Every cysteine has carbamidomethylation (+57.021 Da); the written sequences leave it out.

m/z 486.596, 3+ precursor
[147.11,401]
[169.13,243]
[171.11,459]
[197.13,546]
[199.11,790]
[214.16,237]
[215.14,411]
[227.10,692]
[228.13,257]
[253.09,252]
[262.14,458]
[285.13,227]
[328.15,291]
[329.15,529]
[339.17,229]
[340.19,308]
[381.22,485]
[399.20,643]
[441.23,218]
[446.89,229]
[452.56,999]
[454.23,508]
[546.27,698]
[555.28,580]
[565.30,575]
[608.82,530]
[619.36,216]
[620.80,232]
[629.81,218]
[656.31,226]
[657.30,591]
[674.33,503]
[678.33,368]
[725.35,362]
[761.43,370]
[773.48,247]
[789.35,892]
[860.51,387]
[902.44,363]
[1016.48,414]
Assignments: y1 +K at 147.11 | y11²⁺ at 608.82 | a2 at 214.16
Top candidate: QIPLEGFRPDSAK (weak)
Observed mass: 1456.766 Da
Likely co-fragmented peptide: TPELNLDQFHDK, 3+, precursor 486.24. Ions: b2 at 199.11 | y2 at 262.14 | b3 at 328.15 | y3 at 399.20 | b4 at 441.23 | y4 at 546.27 | b5 at 555.28 | y5 at 674.33 | y6 at 789.35 | y7 at 902.44 | y8 at 1016.48

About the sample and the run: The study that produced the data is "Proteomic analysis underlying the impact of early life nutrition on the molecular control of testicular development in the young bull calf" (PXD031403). The sample material stems from Bos taurus. Sample conditions: material: testes parenchyma. The protease used was trypsin. Mass spectrometer Q Exactive, fragmentation HCD.